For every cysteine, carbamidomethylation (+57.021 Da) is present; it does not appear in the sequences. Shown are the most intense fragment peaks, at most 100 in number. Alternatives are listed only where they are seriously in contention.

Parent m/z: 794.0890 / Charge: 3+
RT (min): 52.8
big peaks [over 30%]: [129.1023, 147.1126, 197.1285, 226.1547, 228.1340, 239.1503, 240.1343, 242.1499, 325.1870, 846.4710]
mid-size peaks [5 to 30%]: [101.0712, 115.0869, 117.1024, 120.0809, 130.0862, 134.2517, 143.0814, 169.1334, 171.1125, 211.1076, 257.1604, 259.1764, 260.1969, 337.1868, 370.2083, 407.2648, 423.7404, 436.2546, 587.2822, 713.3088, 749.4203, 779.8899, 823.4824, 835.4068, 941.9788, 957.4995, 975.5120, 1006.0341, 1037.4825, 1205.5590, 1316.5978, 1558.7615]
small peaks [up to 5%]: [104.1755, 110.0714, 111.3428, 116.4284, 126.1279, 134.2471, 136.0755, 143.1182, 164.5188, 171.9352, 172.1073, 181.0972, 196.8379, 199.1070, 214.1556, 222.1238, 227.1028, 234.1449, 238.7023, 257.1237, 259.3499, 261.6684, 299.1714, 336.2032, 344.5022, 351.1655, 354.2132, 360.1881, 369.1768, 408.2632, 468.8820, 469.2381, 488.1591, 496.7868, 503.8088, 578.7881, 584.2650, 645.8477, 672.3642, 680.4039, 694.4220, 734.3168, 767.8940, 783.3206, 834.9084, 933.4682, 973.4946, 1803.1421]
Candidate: AAVQKPVQPKQDDEPPSSAFIK [0.99]
Modified residues: none
Elemental formula: C106H170N28O34
Monoisotopic mass: 2379.2434 Da
Share of listed intensity explained: 58%
Backbone bonds with an ion: 13 of 21
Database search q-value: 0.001
From protein: Small ribosomal subunit protein uS15m (Mrps15, Q9DC71)
Residues: 53-74
Protein's organism: Mus musculus
Specificity: one end was not made by the enzyme
Peak identities:
101.0712	Imm-Q
115.0869	a2
120.0809	Imm-F
129.1023	y1-H2O
130.0862	y1-NH3
143.0814	b2
147.1126	y1
214.1556	a3
242.1499	b3
260.1969	y2
299.1714	internal AVQ
325.1870	internal PVQ
354.2132	internal QKP
369.1768	internal PPSS
370.2083	b4
407.2648	y3
423.7404	y8^2
469.2381	internal PKQD
488.1591	internal QDDE
584.2650	internal PKQDD
587.2822	internal PPSSAF
694.4220	b7
713.3088	internal PKQDDE
749.4203	y7
767.8940	b14^2
779.8899	y14^2
834.9084	y15-H2O^2
835.4068	y15-NH3^2
846.4710	y8
933.4682	y17-NH3^2
941.9788	y17^2
957.4995	y9-H2O
975.5120	y9
1006.0341	y18^2
1205.5590	y11
1316.5978	y12-NH3
1558.7615	y14

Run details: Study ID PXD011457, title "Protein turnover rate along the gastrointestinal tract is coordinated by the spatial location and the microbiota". Sample source (organism): Mus musculus. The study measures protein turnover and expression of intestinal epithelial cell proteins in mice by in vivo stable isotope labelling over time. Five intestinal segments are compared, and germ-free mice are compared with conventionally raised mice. Sample conditions: fraction: SAX fraction pH 11. The protease here was trypsin. For these spectra the fragmentation method was HCD.